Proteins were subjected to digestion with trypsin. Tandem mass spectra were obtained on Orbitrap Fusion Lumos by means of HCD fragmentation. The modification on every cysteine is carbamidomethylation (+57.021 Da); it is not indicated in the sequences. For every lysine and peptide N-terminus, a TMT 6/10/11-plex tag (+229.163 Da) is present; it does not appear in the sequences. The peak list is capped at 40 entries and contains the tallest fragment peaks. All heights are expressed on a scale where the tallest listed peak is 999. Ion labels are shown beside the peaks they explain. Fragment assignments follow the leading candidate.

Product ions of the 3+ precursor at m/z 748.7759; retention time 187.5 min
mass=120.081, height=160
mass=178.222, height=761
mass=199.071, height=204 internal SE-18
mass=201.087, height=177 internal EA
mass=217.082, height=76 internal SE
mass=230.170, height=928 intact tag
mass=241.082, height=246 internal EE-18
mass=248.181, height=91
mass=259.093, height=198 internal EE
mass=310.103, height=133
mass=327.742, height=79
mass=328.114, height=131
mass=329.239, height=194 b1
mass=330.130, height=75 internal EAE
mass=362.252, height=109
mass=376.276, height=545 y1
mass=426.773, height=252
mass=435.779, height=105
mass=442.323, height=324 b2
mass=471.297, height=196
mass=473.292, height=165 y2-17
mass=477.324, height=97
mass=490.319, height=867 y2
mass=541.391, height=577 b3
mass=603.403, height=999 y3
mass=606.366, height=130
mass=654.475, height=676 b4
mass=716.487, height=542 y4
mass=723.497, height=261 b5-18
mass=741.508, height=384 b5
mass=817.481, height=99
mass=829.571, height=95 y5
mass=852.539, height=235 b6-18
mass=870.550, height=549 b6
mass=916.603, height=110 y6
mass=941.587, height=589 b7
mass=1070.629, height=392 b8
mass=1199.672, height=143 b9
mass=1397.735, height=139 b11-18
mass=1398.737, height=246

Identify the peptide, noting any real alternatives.
- VIVLSEAEEESLILNK - firm

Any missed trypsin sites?
It has none.

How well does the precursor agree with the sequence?
The calculated m/z is 748.7749, so the error is +1.3 ppm.

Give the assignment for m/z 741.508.
m/z 741.508 represents b5, namely the first 5 residues (VIVLS), charge 1+.